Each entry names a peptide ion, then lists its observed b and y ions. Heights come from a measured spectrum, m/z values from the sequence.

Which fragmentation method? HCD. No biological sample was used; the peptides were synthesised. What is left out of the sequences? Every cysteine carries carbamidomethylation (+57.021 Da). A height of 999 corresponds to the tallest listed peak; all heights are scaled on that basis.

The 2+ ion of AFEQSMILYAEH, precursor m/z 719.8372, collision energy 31
156.08 999 y1
219.11 669 b2
285.12 260 y2
348.16 170 b3
356.16 509 y3
476.21 40 b4
519.22 649 y4
563.25 70 b5
610.78 30 y10++
632.30 609 y5
694.29 30 b6
745.39 380 y6
876.43 240 y7
920.45 20 b8
963.46 440 y8
1091.52 110 y9
1220.56 130 y10

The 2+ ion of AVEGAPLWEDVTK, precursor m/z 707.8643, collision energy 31
147.11 30 y1
171.11 320 b2
248.16 60 y2
300.16 30 b3
347.23 40 y3
357.18 90 b4
428.21 60 b5
462.26 110 y4
494.26 270 y8++
525.27 20 b6
529.78 20 y9++
591.30 140 y5
777.38 260 y6
890.46 90 y7
987.51 999 y8
1058.55 60 y9
1115.57 240 y10
1244.62 190 y11

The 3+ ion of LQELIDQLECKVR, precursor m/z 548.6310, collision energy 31
175.12 130 y1
242.15 390 b2
274.19 80 y2
281.66 20 y4++
346.18 20 y5++
371.19 150 b3
402.28 30 y3
402.72 20 y6++
466.75 170 y7++
484.28 30 b4
524.27 310 y8++
562.31 140 y4
580.81 440 y9++
637.35 350 y10++
691.36 320 y5
701.87 999 y11++
712.39 20 b6
765.90 210 y12++
804.44 200 y6
932.50 150 y7
1047.53 350 y8
1160.61 120 y9
1273.69 20 y10

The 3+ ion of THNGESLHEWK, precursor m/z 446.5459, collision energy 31
147.11 290 y1
239.11 999 b2
270.11 10 b5++
300.15 490 y4++
333.19 509 y2
353.16 100 b3
356.69 80 y5++
400.21 150 y6++
410.18 60 b4
438.70 250 b8++
462.23 240 y3
493.24 200 y8++
503.22 210 b9++
539.22 170 b5
550.26 320 y9++
596.26 60 b10++
599.29 519 y4
618.79 80 y10++
626.25 210 b6
712.38 90 y5
739.34 180 b7
799.41 230 y6
876.40 20 b8
928.45 60 y7
985.47 70 y8
1005.44 20 b9

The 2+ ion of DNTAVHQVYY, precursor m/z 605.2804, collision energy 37
182.08 999 y1
230.08 529 b2
319.65 60 b6++
331.12 220 b3
345.14 509 y2
402.16 240 b4
501.23 150 b5
638.29 490 b6
709.33 60 y5
766.35 809 b7
865.42 290 b8
1028.48 20 b9

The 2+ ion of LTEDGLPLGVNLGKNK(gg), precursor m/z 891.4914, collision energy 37
215.14 240 b2
261.16 290 y1
344.18 50 b3
375.20 390 y2
459.21 90 b4
503.29 380 y3
516.23 180 b5
560.32 649 y4
577.34 140 y10++
673.40 370 y5
787.44 400 y6
886.51 100 y7
943.53 320 y8
1056.62 100 y9
1153.67 999 y10

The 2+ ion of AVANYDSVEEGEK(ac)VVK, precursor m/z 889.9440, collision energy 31
147.11 110 y1
171.11 629 b2
242.15 240 b3
246.18 140 y2
345.25 110 y3
356.19 150 b4
515.36 270 y4
519.26 150 b5
644.40 40 y5
701.42 500 y6
830.46 340 y7
959.50 939 y8
1058.57 320 y9
1145.60 689 y10
1260.63 999 y11
1423.70 370 y12
1537.74 100 y13
1608.78 110 y14

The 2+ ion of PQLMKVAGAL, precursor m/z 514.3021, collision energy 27
132.10 210 y1
203.14 120 y2
226.12 999 b2
260.16 60 y3
331.20 70 y4
339.20 300 b3
384.73 60 b7++
413.24 50 b8++
430.27 50 y5
448.75 260 b9++
465.78 70 y9++
470.24 130 b4
598.34 60 b5
689.40 360 y7
697.41 90 b6
768.44 100 b7
802.49 889 y8
825.47 70 b8
896.50 140 b9
930.54 190 y9

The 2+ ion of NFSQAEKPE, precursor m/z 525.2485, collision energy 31
245.11 999 y2
262.12 764 b2
349.15 118 b3
373.21 411 y3
502.25 206 y4
573.29 500 y5
701.35 250 y6
788.38 940 y7

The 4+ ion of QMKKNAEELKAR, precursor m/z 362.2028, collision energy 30
175.12 290 y1
187.63 80 y3++
244.17 490 y4++
246.16 999 y2
308.69 40 y5++
353.54 30 y9+++
373.21 80 y6++
374.25 679 y3
388.20 30 b3
396.23 50 y10+++
408.73 220 y7++
439.92 60 y11+++
465.75 90 y8++
487.34 180 y4
529.80 110 y9++
593.85 30 y10++
616.38 240 y5
745.42 80 y6
816.46 60 y7
930.50 40 y8

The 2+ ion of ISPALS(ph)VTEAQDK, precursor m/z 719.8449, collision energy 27
147.11 40 y1
201.12 40 b2
262.14 30 y2
369.21 50 b4
390.20 20 y3
461.24 50 y4
482.30 20 b5
590.28 20 y5
619.79 999 y11++
663.30 120 y12++
691.33 120 y6
790.39 40 y7
957.39 100 y8
1070.48 30 y9
1238.57 70 y11

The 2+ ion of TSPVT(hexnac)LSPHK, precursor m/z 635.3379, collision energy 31
147.11 60 y1
189.09 290 b2
284.17 180 y2
286.14 10 b3
381.22 999 y3
385.21 60 b4
468.26 400 y4
541.30 100 y8++
581.34 260 y5
885.47 60 y6
984.54 30 y7
1081.59 200 y8

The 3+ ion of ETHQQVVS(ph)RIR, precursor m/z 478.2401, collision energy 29
175.12 999 y1
222.66 210 y3++
231.10 380 b2
288.20 140 y2
306.15 150 y4++
368.16 599 b3
469.25 500 y7++
496.22 190 b4
601.81 330 y9++
624.27 330 b5
723.34 170 b6

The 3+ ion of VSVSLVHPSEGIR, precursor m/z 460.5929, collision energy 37
175.12 110 y1
187.11 210 b2
329.68 60 y6++
345.22 120 y3
398.21 110 y7++
447.74 10 y8++
474.27 20 y4
547.80 50 y10++
561.30 100 y5
658.35 999 y6
795.41 380 y7
894.48 130 y8
1007.56 30 y9
1094.60 70 y10